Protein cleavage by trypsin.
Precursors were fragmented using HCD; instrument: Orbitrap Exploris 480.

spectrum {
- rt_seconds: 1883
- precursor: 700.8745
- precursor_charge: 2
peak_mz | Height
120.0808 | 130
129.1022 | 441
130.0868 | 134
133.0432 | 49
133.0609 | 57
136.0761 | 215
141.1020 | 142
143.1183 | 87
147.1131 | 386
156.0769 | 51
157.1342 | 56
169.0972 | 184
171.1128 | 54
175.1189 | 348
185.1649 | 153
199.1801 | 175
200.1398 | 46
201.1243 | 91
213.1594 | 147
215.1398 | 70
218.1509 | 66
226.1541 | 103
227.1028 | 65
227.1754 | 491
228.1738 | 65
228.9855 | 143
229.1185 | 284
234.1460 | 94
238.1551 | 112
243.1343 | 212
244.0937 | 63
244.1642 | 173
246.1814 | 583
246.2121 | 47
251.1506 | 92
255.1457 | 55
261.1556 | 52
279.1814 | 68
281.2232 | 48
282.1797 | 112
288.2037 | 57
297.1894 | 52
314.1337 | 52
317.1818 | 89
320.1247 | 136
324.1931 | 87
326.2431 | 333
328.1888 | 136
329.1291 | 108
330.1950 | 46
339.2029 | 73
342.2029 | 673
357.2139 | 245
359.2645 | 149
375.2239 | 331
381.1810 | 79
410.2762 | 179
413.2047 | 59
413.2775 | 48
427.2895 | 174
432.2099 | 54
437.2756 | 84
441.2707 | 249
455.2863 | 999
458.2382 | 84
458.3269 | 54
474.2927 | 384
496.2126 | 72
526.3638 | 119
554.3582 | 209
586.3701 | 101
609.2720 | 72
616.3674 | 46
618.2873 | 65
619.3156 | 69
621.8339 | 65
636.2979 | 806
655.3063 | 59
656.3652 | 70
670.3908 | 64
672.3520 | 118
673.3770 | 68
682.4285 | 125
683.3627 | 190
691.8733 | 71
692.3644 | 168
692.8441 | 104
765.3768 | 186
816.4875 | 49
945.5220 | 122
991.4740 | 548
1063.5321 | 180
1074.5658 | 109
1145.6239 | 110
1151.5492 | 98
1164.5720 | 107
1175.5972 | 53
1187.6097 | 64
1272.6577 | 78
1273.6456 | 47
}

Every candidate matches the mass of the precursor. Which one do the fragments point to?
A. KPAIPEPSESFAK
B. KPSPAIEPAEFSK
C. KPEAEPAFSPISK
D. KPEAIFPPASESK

Choose A, KPAIPEPSESFAK.

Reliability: 99%
Labelled peaks: imm F 120.0808, y1-H2O 129.1022, y1-NH3 130.0868, y1 147.1131, y2-H2O 200.1398, y2-NH3 201.1243, y2 218.1509, b2 226.1541, b3-H2O 279.1814, b3 297.1894, b4 410.2762, b12-NH3^2 619.3156, prec-H2O^2 691.8733, prec-NH3^2 692.3644, y7 765.3768, y9 991.4740, y11 1175.5972, y12 1272.6577